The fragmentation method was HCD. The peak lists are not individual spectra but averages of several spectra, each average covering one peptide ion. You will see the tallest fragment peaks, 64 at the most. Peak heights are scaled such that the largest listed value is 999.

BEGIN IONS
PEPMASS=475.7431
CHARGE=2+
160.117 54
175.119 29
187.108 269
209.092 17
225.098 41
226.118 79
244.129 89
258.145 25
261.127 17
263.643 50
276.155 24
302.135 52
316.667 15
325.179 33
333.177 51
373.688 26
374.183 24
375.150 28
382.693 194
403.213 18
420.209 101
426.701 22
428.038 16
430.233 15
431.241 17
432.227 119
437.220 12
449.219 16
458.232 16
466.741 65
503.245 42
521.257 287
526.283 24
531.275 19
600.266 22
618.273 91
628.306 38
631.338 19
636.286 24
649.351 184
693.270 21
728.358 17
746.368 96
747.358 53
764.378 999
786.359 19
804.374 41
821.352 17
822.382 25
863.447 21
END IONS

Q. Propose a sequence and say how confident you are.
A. SVDKTSGEK - 99%

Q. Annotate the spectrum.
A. 187.108 b2; 244.129 int. DK; 258.145 y2-H2O; 276.155 y2; 302.135 b3; 316.667 y6-NH3 2+; 325.179 y6 2+; 333.177 y3; 373.688 y7-H2O 2+; 374.183 y7-NH3 2+; 375.150 int. TSGE; 382.693 y7 2+; 420.209 y4; 430.233 b4; 432.227 y8 2+; 466.741 precursor-H2O 2+; 503.245 y5-H2O; 521.257 y5; 531.275 b5; 631.338 y6-H2O; 649.351 y6; 746.368 y7-H2O; 747.358 y7-NH3; 764.378 y7; 786.359 b8-H2O; 804.374 b8; 863.447 y8

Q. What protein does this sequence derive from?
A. Large ribosomal subunit protein bL32 (rpmF, P0A7N4), residues 29 to 37.

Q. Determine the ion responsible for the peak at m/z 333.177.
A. Peak at m/z 333.177, assigned y3: the last 3 residues (GEK), charge 1+.